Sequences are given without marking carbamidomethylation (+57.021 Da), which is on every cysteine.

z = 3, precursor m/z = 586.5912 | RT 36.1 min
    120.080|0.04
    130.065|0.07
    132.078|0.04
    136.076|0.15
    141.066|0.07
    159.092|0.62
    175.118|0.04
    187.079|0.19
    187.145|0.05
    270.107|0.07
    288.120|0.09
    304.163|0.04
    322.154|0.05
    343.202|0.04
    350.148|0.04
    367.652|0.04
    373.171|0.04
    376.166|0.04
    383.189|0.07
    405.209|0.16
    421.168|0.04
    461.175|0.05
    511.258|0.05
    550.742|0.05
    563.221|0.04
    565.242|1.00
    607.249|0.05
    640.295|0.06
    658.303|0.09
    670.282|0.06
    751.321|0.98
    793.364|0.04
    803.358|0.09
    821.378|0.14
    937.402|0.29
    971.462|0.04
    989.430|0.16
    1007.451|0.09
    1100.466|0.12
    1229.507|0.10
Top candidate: GETLQEYWWCTER, probability 0.99
Modified residues: only the fixed ones
Molecular formula: C78H108N20O25S
Precursor mass error: +0.1 ppm
Intensity explained: 84%
Backbone bonds with an ion: 9 of 12
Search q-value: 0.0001
Neutral mass: 1756.752 Da
Ion assignments:
ion	m/z
imm Y	136.08
imm W	159.09
y1	175.12
b3-18	270.11
b3	288.12
y2	304.16
y5-17(2+)	367.65
y5(2+)	376.17
b4-18	383.19
y3	405.21
b5-18	511.26
y7(2+)	550.74
y4	565.24
int. QEYW	607.25
b6-18	640.30
b6	658.30
y9-18(2+)	670.28
y5	751.32
b7-18	803.36
b7	821.38
y6	937.40
b8-18	989.43
b8	1007.45
y7	1100.47
y8	1229.51

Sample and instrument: Taxonomy: Actinidia chinensis. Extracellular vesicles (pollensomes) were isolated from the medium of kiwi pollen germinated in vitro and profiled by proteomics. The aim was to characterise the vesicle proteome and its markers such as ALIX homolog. EVs pelleted by ultracentrifugation (100000 g) from germination medium, lysed in RIPA, S-trap trypsin digestion, RP-HPLC (C18 microflow) on TripleTOF 6600+, data-dependent acquisition (Top 30). Sample conditions: material: extracellular vesicles from pollen; treatment: germinated pollen; medium: germination medium (10% sucrose, boric acid, calcium nitrate). The protease here was trypsin. What were the spectra measured on? TripleTOF 6600.